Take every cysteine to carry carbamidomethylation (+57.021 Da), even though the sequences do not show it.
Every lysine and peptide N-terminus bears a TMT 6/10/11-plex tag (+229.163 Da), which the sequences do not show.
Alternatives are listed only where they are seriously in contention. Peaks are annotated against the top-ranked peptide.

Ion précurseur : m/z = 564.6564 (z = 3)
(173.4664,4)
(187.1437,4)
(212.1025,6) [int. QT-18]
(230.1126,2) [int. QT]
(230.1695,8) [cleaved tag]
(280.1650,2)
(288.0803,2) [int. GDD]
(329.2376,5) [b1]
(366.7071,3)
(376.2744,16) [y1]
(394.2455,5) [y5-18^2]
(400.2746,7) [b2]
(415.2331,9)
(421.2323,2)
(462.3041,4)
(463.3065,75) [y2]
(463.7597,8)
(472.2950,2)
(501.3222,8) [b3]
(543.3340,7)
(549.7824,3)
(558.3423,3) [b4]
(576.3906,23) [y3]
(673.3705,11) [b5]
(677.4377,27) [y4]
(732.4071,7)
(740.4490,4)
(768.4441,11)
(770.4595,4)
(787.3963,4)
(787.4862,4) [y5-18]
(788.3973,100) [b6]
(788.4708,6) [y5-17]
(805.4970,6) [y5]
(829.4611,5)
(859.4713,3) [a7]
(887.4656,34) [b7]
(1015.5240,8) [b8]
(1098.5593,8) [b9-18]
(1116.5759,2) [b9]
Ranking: {"VATGDDVQTISK": "high, 99%"}
Modifications: only the fixed ones | Formula: C67[13C]8H128N16[15N]2O25 | Theoretical neutral mass: 1690.9507 Da | Error: -2.0 ppm | Explained intensity: 82% | Backbone bonds with an ion: 11 of 11 | From protein: Peptide transporter-like protein (CTHT_0062400, G0SE47) | Protein positions: 8-19 | Taxon: Chaetomium thermophilum | Precursor neutral mass: 1690.947 Da | Stretches of unproven order: none

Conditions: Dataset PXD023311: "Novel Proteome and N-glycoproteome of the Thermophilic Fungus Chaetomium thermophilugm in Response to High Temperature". The sample comes from Thermochaetoides thermophila. The sample: strain: CGMCC 3.17990; material: mycelium; medium: CCM medium; time: 3 days growth; temperature: 30, 50 and 55 °C mixed in one TMT set; fraction: 13. Digest: trypsin. Instrument: Q Exactive Plus (fragmentation by HCD).